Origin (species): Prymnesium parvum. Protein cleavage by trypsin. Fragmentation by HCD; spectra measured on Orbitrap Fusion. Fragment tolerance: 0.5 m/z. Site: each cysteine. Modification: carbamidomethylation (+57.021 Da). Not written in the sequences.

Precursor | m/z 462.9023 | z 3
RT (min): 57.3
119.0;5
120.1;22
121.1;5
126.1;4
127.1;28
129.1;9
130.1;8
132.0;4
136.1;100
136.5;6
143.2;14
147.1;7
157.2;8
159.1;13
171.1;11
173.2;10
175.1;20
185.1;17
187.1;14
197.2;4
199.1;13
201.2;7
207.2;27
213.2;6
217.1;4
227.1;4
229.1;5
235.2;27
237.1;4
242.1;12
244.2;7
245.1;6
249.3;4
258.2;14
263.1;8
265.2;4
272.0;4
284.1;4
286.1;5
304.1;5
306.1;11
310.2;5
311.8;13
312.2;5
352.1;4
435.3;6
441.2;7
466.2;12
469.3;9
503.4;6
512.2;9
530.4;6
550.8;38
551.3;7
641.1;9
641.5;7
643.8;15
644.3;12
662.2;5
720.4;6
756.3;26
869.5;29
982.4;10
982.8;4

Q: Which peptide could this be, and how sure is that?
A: YAAVILDEAHER, very high

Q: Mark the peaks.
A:
Imm-Y: 136.1
y7: 869.5
a2: 207.2
b2: 235.2
y6: 756.3
y1: 175.1
b3: 306.1
y8: 982.4
y4: 512.2
y1-H2O: 157.2
y3: 441.2
y7++: 435.3
y2-H2O: 286.1
y2: 304.1
b2-H2O: 217.1

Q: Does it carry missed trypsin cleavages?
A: No, none.

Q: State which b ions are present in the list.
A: b2 and b3.

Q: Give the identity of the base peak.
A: m/z 136.1 is labelled Imm-Y, which refers to the immonium ion of tyrosine.

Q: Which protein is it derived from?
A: RNA helicase (AB1Y20_010752, A0AB34IPE3), residues 163 to 174.